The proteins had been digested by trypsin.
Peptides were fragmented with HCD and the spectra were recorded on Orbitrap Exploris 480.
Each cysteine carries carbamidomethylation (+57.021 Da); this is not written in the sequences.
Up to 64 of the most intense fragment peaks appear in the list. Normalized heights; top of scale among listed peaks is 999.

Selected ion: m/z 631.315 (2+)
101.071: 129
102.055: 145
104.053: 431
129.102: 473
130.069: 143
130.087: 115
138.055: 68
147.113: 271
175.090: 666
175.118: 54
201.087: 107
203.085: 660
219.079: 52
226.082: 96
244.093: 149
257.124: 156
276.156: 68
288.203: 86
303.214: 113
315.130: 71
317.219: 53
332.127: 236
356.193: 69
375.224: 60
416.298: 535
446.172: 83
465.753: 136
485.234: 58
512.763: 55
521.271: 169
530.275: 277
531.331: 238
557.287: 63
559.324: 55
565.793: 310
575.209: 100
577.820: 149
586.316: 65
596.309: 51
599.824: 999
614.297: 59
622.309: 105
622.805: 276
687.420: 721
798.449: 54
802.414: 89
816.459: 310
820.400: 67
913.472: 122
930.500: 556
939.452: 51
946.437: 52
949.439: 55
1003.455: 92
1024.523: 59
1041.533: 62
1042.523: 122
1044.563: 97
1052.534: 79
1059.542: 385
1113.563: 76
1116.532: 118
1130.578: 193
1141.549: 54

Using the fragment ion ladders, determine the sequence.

The precursor at m/z 631.315, charge 2+, has a neutral mass of 1260.615 Da.

From a start of water plus a proton (19.018), the y ions read from the C-terminal end:
y1 147.113: +128.095 = K
y2 303.214: +156.101 = R
y3 416.298: +113.084 = L/I
y 687.420: +271.122 = a mass that would fit D + R
y 816.459: +129.039 = E
y 930.500: +114.041 = N
y 1059.542: +129.042 = E
y 1130.578: +71.036 = A
Intact peptide (MH+) less the final y ion: 131.04 = M

Stepping through the b ions from the N-terminus, beginning from a proton (1.007):
b2 203.085: +202.078 = a mass that would fit A + M, or D + S, or T + T
b3 332.127: +129.042 = E
b4 446.172: +114.045 = N
b5 575.209: +129.037 = E

Together the steps give MAENE(271.122 Da)LRK, with each open stretch written as its mass. L stands for leucine or isoleucine, which have the same mass.

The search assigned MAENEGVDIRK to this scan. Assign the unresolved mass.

271.122: GVD, 271.117 by calculation
Peptide mass: 1260.613 Da (calculated).

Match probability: 0.99
Peak identities:
y1+ +K	147.113
y2+ +R	303.214
y3+ +I	416.298
y6+ +GVD	687.420
y7+ +E	816.459
y8+ +N	930.500
y8++	465.753
y9+ +E	1059.542
y9++	530.275
y10+ +A	1130.578
y10++	565.793
b2+ +MA	203.085
b3+ +E	332.127
b4+ +N	446.172
b5+ +E	575.209
y1-H2O+	129.102
y1-NH3+	130.087
y7-H2O+	798.449
y8-NH3+	913.472
y9-H2O+	1041.533
y9-NH3+	1042.523
y9-H2O++	521.271
y10-NH3+	1113.563
a2+	175.090
p-H2O++	622.309
p-NH3++	622.805
int AE	201.087
int EN-H2O	226.082
int EN	244.093
int AEN	315.130
imm(E)	102.055
imm(M)	104.053
Another precursor seems to contribute: AM(ox)ELAREEGIK (2+, m/z 631.83): b2+ 219.079, y3+ 317.219, b9+ 1003.455, y9+ 1044.563, b10+ 1116.532